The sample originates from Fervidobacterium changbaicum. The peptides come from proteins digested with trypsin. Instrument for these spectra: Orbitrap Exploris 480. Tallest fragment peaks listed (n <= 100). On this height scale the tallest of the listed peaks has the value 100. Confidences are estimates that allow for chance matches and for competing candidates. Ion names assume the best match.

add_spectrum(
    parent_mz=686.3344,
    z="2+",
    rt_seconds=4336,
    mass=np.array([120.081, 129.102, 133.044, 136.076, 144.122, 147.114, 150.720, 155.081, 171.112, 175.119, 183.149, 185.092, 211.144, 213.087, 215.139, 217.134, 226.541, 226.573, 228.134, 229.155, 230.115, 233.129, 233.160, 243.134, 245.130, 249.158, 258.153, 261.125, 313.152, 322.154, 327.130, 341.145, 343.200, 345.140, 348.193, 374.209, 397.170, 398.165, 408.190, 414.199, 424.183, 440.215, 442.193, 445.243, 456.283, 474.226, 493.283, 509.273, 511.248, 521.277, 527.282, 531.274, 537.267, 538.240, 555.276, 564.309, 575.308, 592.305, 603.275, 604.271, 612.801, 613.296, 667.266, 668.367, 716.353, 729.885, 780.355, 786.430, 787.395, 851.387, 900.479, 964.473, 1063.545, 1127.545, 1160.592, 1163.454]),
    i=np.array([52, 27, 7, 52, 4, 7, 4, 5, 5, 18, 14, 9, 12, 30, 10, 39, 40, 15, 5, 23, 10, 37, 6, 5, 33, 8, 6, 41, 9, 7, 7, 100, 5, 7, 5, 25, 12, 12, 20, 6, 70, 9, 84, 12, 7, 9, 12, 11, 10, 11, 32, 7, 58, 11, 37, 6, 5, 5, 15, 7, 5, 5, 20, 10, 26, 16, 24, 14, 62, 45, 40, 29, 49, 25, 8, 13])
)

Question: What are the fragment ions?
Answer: 175.119 = y1, 322.154 = y2, 667.266 = y5, 780.355 = y6, 851.387 = y7, 964.473 = y8, 1127.545 = y9, 612.801 = y10++, 245.130 = b2, 408.190 = b3, 521.277 = b4, 592.305 = b5, 603.275 = y5-CH4SO, 716.353 = y6-CH4SO, 787.395 = y7-CH4SO, 900.479 = y8-CH4SO, 474.226 = y8-NH3++, 1063.545 = y9-CH4SO, 555.276 = y9-H2O++, 1160.592 = y10-CH4SO, 217.134 = a2, 493.283 = a4, 348.193 = internal-YLA, 374.209 = internal-PYL, 445.243 = internal-PYLA, 120.081 = immonium F, 136.076 = immonium Y

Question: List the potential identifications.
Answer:
- FPYLAIESEM[Oxidation]R [0.99]

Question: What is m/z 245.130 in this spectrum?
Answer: The peak at m/z 245.130 is b2: the first 2 residues (FP), charge 1+.